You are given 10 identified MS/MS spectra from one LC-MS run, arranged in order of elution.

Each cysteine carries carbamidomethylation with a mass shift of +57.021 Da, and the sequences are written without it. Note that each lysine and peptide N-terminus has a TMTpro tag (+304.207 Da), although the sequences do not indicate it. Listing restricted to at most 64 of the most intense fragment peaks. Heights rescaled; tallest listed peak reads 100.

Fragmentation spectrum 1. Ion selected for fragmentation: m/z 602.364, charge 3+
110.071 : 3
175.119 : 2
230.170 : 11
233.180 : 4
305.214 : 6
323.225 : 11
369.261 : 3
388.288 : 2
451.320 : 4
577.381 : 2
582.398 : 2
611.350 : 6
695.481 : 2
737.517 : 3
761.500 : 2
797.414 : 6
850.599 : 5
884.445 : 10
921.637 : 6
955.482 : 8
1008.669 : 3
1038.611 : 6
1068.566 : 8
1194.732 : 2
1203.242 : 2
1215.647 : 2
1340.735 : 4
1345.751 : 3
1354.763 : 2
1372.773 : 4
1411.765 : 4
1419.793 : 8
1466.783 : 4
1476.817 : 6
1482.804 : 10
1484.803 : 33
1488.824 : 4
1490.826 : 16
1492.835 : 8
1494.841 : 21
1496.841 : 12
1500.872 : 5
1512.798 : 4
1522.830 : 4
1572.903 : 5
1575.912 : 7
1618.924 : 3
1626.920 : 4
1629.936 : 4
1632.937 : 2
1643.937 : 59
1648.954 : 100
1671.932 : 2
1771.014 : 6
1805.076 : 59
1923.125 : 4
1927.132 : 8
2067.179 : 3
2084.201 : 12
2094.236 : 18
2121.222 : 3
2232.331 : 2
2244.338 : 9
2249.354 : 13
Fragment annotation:
y1	451.320
y2	611.350
y4	797.414
y5	884.445
y6	955.482
y7	1068.566
b1	737.517
b1^2+	369.261
b2	850.599
b3	921.637
b4	1008.669
b6	1194.732
b7	1354.763
precursor	1805.076
cleaved tag	305.214
Leading candidate: KLASGECK
Posterior probability: 90%
Modified residues: only the fixed ones
Chemical formula: C60[13C]21H140N14[15N]6O22S
Theoretical neutral mass: 1804.0698 Da
Precursor neutral mass: 1804.070 Da
Order not fixed by the main ion series: G5-E6

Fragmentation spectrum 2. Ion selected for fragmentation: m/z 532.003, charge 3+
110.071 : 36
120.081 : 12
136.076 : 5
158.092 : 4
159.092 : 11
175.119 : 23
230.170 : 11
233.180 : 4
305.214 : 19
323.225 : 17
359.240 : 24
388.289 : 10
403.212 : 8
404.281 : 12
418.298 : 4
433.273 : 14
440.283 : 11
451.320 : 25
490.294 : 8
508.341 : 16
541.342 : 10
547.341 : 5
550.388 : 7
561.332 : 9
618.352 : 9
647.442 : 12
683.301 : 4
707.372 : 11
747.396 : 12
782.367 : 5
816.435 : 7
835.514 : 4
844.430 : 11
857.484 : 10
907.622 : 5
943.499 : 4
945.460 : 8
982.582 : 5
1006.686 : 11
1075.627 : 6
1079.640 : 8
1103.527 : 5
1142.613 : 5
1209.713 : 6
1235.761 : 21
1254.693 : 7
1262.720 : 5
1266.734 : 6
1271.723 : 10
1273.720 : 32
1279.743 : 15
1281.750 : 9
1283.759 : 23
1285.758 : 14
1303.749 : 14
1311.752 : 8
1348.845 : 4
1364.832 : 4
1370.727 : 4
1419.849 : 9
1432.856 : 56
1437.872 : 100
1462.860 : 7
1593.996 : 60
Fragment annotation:
y1	175.119
y3	359.240
y8	857.484
b3	907.622
b4	1006.686
b6	1235.761
b7	1348.845
y1-17	158.092
precursor	1593.996
cleaved tag	305.214
Leading candidate: KGLVNDLAR
Posterior probability: 90%
Modified residues: only the fixed ones
Chemical formula: C58[13C]14H126N16[15N]4O19
Theoretical neutral mass: 1592.9859 Da
Precursor neutral mass: 1592.987 Da
Order not fixed by the main ion series: G2-L3, N5-D6

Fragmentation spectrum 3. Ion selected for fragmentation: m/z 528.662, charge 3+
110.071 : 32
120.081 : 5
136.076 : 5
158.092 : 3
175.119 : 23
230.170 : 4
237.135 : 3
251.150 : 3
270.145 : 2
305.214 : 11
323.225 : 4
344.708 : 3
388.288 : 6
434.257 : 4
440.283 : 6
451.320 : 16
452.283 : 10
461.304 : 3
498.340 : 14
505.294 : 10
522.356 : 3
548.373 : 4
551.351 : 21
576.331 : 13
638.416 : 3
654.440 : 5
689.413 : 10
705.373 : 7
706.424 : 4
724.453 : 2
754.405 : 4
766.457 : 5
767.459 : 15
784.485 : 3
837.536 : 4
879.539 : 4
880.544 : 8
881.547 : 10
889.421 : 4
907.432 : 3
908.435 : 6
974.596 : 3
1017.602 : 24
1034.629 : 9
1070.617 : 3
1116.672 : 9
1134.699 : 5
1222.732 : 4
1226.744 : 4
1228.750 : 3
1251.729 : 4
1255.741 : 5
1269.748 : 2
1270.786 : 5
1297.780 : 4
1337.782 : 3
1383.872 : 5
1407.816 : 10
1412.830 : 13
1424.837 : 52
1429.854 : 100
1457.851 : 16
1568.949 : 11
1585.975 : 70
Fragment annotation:
y1	175.119
y4	498.340
y5	654.440
b1	452.283
b2	551.351
b3^2+	344.708
y1-17	158.092
y6-17	766.457
y7-17	879.539
imm H	110.071
imm F	120.081
cleaved tag	305.214
Leading candidate: FVHIERPILR
Posterior probability: 99%
Modified residues: only the fixed ones
Chemical formula: C68[13C]7H123N19[15N]2O16
Theoretical neutral mass: 1582.9632 Da
Protein: Aspartyl aminopeptidase (Dnpep, A6JW17)
Residues: 159-168
Precursor neutral mass: 1582.964 Da
Order not fixed by the main ion series: I4-E5, P7-L9

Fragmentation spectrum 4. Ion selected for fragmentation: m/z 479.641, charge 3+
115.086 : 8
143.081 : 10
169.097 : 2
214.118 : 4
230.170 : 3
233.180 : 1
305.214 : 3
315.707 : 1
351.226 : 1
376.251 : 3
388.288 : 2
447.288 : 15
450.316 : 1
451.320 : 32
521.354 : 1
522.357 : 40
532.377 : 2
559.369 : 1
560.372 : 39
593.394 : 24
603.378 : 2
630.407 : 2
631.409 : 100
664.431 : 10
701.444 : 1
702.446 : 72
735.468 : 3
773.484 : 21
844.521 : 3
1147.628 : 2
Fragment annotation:
y1	451.320
y2	522.357
y3	593.394
y4	664.431
y5	735.468
b1	376.251
b2	447.288
b3	560.372
b4	631.409
b5	702.446
b6	773.484
b7	844.521
a3	532.377
internal-AA-28	115.086
internal-AA	143.081
internal-AAA	214.118
cleaved tag	305.214
Leading candidate: AAIAAAAAAK
Posterior probability: 99%
Modified residues: only the fixed ones
Chemical formula: C52[13C]14H115N13[15N]4O17
Theoretical neutral mass: 1435.9008 Da
Precursor neutral mass: 1435.901 Da
Order not fixed by the main ion series: none

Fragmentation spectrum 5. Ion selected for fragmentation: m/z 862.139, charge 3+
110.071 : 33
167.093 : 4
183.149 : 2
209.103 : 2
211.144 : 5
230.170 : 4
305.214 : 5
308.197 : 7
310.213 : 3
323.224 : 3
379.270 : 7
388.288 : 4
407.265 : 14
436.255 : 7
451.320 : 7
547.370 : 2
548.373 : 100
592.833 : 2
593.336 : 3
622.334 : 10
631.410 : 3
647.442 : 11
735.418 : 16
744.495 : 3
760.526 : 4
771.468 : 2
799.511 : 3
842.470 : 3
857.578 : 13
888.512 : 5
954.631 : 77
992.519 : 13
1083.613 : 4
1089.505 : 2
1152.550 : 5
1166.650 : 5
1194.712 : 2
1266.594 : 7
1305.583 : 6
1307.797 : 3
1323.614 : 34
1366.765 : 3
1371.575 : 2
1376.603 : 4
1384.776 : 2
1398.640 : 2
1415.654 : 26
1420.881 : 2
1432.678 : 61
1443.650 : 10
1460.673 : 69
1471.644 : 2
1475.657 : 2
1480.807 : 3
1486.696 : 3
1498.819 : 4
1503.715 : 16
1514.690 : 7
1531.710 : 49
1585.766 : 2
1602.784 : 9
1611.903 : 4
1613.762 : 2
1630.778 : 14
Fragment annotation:
y1	451.320
y2	548.373
y3	647.442
y4	760.526
y5	857.578
y6	954.631
b1	436.255
b2	622.334
b3	735.418
b5	992.519
b6	1152.550
b7	1266.594
b8	1323.614
b9	1460.673
b10	1531.710
b11	1630.778
b9-17	1443.650
b10-17	1514.690
b11-17	1613.762
a9	1432.678
a10	1503.715
a11	1602.784
internal-PL-28	183.149
internal-HA	209.103
internal-PL	211.144
internal-PPL	308.197
internal-PLV	310.213
internal-VPPL	407.265
imm H	110.071
cleaved tag	305.214
Leading candidate: MWIQECNGHAVPPLVPK
Posterior probability: 99%
Modified residues: only the fixed ones
Chemical formula: C105[13C]14H188N26[15N]4O29S2
Theoretical neutral mass: 2583.3951 Da
Protein: small monomeric GTPase (Rab33a, D3ZCU8)
Residues: 130-146
Precursor neutral mass: 2583.395 Da
Order not fixed by the main ion series: Q4-E5
Probably mixed in: IAESHLQTISNLSENQASEEEDELGELR [z=4] - b5 842.470, b7 1083.613, y9 1089.505, y11 1305.583, b10 1384.776, b11 1498.819, b12 1611.903

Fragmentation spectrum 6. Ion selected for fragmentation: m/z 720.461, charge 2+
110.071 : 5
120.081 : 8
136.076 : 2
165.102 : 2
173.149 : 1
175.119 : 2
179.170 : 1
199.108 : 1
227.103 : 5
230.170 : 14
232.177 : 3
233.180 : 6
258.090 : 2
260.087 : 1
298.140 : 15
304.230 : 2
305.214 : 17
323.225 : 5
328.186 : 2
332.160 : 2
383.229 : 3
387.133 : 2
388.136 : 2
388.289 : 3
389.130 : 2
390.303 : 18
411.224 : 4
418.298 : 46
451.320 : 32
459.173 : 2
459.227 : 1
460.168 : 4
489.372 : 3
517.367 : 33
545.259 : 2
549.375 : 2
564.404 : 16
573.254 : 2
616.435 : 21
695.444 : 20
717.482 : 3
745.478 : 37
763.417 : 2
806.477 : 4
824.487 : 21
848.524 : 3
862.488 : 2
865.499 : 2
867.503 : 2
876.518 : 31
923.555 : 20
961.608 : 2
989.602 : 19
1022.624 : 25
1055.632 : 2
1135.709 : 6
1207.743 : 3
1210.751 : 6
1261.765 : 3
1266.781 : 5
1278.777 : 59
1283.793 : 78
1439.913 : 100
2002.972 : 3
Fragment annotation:
y1	451.320
y2	564.404
y3	695.444
y4	824.487
y5	923.555
y6	1022.624
b1	418.298
b2	517.367
b3	616.435
b4	745.478
b5	876.518
b6	989.602
y4-18	806.477
a1	390.303
a2	489.372
a4	717.482
a5	848.524
a6	961.608
precursor	1439.913
internal-VVE	328.186
internal-VVEM	459.227
cleaved tag	305.214
Leading candidate: IVVEMIK
Posterior probability: 99%
Modified residues: only the fixed ones
Chemical formula: C54[13C]14H120N10[15N]4O16S
Theoretical neutral mass: 1438.9079 Da
Precursor neutral mass: 1438.907 Da
Order not fixed by the main ion series: none

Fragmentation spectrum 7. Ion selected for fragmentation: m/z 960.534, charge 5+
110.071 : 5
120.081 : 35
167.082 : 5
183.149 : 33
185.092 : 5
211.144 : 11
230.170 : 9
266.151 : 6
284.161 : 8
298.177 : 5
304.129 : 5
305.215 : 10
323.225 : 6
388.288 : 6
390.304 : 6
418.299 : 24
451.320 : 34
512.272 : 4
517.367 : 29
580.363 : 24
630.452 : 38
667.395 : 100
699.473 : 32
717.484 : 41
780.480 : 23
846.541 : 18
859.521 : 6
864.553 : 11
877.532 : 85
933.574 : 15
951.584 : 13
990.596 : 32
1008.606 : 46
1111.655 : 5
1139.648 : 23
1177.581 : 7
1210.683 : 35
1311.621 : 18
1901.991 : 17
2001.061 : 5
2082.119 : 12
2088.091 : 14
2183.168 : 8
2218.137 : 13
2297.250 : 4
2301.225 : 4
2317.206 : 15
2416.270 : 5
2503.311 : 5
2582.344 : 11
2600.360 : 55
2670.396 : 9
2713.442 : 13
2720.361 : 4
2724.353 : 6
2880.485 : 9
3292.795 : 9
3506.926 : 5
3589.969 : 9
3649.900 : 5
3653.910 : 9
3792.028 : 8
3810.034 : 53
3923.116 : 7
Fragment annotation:
y1	451.320
y2	580.363
y3	667.395
y4	780.480
y5	877.532
y18	2301.225
b1	418.299
b2	517.367
b3	630.452
b4	717.484
b5	864.553
b6	951.584
b7	1008.606
b8	1139.648
b9	1210.683
y5-18	859.521
y15-17	1901.991
b4-18	699.473
b5-18	846.541
b6-18	933.574
b31-17	3792.028
a1	390.304
a8	1111.655
internal-PS-18	167.082
internal-LP-28	183.149
internal-PS	185.092
internal-LP	211.144
internal-PSV-18	266.151
internal-PSV	284.161
internal-PIS	298.177
internal-PSVVE	512.272
imm F	120.081
cleaved tag	305.215
Leading candidate: IVLSFSGMAPSVVESVGTKPERPQADTISTDLPISEK
Posterior probability: 90%
Modified residues: only the fixed ones
Chemical formula: C194[13C]21H356N46[15N]6O67S
Theoretical neutral mass: 4797.6296 Da
Protein: Protein piccolo (Pclo, Q9JKS6)
Residues: 2208-2244
Precursor neutral mass: 4797.634 Da
Order not fixed by the main ion series: P10-K19, P20-L32

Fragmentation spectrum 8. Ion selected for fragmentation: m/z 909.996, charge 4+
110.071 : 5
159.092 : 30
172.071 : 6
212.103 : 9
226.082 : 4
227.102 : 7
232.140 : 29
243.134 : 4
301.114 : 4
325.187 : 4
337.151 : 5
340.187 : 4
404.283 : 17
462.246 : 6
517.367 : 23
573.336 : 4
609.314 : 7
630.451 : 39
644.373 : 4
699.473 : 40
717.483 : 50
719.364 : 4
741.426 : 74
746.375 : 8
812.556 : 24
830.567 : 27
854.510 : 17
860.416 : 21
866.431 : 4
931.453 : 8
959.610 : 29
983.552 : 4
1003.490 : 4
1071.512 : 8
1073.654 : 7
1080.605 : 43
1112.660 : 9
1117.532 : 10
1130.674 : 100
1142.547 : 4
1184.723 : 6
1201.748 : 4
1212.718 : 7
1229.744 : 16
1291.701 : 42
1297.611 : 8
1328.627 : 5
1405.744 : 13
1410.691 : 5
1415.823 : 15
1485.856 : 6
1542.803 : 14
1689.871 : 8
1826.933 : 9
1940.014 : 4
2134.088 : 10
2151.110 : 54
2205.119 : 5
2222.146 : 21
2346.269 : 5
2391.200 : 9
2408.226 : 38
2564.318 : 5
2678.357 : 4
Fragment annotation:
y2	232.140
y5	573.336
y6	644.373
y7	741.426
y8	854.510
y9	983.552
y10	1080.605
y12	1291.701
y13	1405.744
y14	1542.803
y15	1689.871
y16	1826.933
y17	1940.014
y19	2151.110
y20	2222.146
y21	2408.226
y23	2564.318
y24	2678.357
b1	404.283
b2	517.367
b3	630.451
b4	717.483
b5	830.567
b6	959.610
b7	1073.654
b8	1130.674
b9	1229.744
b10	1415.823
b18	2346.269
y19-17	2134.088
y20-17	2205.119
y21-17	2391.200
b4-18	699.473
b5-18	812.556
b8-18	1112.660
b9-17	1212.718
a9	1201.748
internal-NG	172.071
internal-PN	212.103
internal-PE	227.102
internal-LE	243.134
internal-ENG	301.114
internal-PNL	325.187
internal-PEI	340.187
internal-PNLH	462.246
internal-PNLHF	609.314
internal-PNLHFH	746.375
imm H	110.071
imm W	159.092
Leading candidate: VLLSLENGVWAPNLHFHNPNPEIPALLDGR
Posterior probability: 99%
Modified residues: only the fixed ones
Chemical formula: C161[13C]7H259N43[15N]2O45
Theoretical neutral mass: 3635.9537 Da
Protein: Fatty acid synthase (Fasn, P12785)
Residues: 344-373
Precursor neutral mass: 3635.955 Da
Order not fixed by the main ion series: P12-N13, P19-N20, L26-D28, G29-R30

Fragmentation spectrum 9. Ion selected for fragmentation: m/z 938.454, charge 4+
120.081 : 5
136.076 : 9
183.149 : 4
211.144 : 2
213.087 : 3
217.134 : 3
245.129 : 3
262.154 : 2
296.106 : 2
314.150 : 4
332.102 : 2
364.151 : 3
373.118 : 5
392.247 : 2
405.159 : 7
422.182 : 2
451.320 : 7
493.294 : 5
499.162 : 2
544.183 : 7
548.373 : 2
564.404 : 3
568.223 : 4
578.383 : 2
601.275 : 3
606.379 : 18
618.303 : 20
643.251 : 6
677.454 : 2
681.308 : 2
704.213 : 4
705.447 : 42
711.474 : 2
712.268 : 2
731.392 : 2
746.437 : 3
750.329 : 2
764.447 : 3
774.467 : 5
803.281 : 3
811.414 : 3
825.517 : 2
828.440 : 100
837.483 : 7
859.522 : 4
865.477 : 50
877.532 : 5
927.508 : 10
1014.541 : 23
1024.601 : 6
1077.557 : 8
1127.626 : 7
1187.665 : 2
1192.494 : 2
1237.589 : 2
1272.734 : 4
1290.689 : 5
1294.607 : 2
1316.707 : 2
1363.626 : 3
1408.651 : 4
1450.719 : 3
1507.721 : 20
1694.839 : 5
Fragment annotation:
y2	262.154
y3	422.182
y5	618.303
y6	731.392
y7	828.440
y8	927.508
y9	1014.541
y10	1127.626
y11	1290.689
y12	1450.719
y14	1694.839
b1	392.247
b2	493.294
b3	606.379
b4	705.447
b5	865.477
b7	1077.557
b8	1237.589
b9	1294.607
b10	1408.651
b11	1507.721
y3-17	405.159
y5-17	601.275
y7-17	811.414
a3	578.383
a4	677.454
a5	837.483
internal-PL-28	183.149
internal-PL	211.144
internal-PD	213.087
internal-PF-28	217.134
internal-PF	245.129
internal-CGN	332.102
internal-TFD	364.151
internal-CPD	373.118
internal-PDCGN	544.183
internal-PFCY	568.223
internal-PDCGNV	643.251
internal-PFCYL	681.308
imm F	120.081
imm Y	136.076
Leading candidate: STLVCPDCGNVSVTFDPFCYLSVPLPVCSR
Posterior probability: 99%
Modified residues: only the fixed ones
Chemical formula: C158[13C]7H257N39[15N]2O50S4
Theoretical neutral mass: 3749.7886 Da
Protein: Ubiquitin carboxyl-terminal hydrolase 11 (Usp11, Q5D006)
Residues: 412-441
Precursor neutral mass: 3749.787 Da
Order not fixed by the main ion series: P6-D7, S12-D16, P17-F18, P26-V27, S29-R30

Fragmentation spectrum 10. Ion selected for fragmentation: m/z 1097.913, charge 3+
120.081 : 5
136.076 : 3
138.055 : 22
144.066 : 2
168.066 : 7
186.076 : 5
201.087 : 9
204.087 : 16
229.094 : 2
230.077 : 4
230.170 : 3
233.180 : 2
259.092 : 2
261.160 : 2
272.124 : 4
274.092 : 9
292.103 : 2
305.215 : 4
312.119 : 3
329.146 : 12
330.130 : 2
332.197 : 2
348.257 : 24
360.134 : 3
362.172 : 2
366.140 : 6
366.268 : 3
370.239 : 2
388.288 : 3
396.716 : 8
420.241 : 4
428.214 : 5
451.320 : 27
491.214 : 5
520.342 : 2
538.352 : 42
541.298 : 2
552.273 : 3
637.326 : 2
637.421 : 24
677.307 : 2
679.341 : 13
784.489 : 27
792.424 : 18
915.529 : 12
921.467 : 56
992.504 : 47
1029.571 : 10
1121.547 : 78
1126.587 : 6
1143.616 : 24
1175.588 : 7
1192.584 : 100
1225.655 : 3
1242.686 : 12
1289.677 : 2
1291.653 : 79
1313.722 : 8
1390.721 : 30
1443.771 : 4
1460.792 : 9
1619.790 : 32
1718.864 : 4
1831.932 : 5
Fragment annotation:
y1	451.320
y2	538.352
y3	637.421
y4	784.489
y5	915.529
y6	1029.571
y7	1143.616
y8	1242.686
y9	1313.722
y10	1460.792
b1	420.241
b3	679.341
b4	792.424
b5	921.467
b6	992.504
b7	1121.547
b8	1192.584
b9	1291.653
b10	1390.721
b12	1619.790
b13	1718.864
b14	1831.932
y2-18	520.342
y7-17	1126.587
y8-17	1225.655
y10-17	1443.771
internal-EA	201.087
internal-NN	229.094
internal-ND	230.077
internal-LF	261.160
internal-AEA	272.124
internal-EAE-18	312.119
internal-VND	329.146
internal-EAE	330.130
internal-LFA	332.197
internal-NNM	360.134
internal-VVND	428.214
imm F	120.081
cleaved tag	305.215
Leading candidate: DMQLEAEAVVNDVLFAVNNMFVSK
Posterior probability: 99%
Modified residues: only the fixed ones
Chemical formula: C134[13C]14H237N31[15N]4O44S2
Theoretical neutral mass: 3290.7176 Da
Protein: GSK3B-interacting protein (Gskip, Q5PPI3)
Residues: 32-55
Precursor neutral mass: 3290.717 Da
Order not fixed by the main ion series: M2-Q3, N11-D12

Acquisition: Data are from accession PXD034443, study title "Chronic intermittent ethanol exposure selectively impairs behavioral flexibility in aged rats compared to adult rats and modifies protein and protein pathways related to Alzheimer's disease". Species sampled: Rattus norvegicus. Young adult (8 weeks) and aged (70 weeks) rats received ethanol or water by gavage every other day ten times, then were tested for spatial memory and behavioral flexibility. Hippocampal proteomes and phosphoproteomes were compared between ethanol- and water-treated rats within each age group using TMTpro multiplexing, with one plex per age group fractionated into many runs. Experimental condition: material: hippocampus; time: young adult (8 weeks old at start); tmt mix: ethanol gavage and water gavage rats; fraction: 14. enzyme=trypsin. Measurements were performed with Q Exactive HF as the instrument.